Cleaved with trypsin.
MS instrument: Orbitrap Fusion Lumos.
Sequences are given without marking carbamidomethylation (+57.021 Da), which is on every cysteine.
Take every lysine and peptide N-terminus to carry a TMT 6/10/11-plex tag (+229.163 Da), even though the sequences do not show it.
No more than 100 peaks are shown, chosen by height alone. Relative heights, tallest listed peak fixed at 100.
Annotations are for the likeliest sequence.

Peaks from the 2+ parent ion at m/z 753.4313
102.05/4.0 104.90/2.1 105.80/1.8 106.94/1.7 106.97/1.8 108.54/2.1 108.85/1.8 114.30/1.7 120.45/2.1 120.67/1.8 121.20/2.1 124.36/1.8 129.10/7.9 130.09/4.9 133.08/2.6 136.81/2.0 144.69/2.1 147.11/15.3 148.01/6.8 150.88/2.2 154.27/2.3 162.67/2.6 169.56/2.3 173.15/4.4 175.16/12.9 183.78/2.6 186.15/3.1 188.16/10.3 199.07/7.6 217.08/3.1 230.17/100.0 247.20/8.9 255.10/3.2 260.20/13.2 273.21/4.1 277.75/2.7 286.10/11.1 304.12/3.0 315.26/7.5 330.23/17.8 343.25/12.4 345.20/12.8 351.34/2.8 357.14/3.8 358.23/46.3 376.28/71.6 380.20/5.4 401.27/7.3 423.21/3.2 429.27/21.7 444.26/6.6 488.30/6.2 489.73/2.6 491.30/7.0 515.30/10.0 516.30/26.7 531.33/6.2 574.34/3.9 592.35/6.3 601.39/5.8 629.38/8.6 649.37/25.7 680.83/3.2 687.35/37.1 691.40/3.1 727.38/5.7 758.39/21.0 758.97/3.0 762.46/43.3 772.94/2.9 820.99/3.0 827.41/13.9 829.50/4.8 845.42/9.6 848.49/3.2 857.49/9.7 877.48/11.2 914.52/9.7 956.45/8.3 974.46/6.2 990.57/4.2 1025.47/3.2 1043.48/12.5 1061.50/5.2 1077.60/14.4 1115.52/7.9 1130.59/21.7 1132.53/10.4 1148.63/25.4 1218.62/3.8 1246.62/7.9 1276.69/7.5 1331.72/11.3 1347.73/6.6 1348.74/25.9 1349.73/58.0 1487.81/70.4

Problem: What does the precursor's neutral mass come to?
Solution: Using (m/z − 1.00728) × 2, the mass is 1504.848 Da.

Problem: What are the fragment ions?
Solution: cleaved tag = 230.17 | a1 = 330.23 | b1 = 358.23 | y1 = 376.28 | a2 = 401.27 | b2 = 429.27 | a3 = 488.30 | y2 = 491.30 | b3 = 516.30 | y3-H2O = 574.34 | y3 = 592.35 | a4 = 601.39 | b4 = 629.38 | y4 = 649.37 | b5-NH3 = 727.38 | y5 = 762.46 | a6 = 829.50 | b6 = 857.49 | y6 = 877.48 | b7 = 914.52 | y7 = 990.57 | y8 = 1077.60 | b9 = 1130.59 | y9 = 1148.63

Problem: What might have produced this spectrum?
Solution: QASLDLGTDK, probability 0.99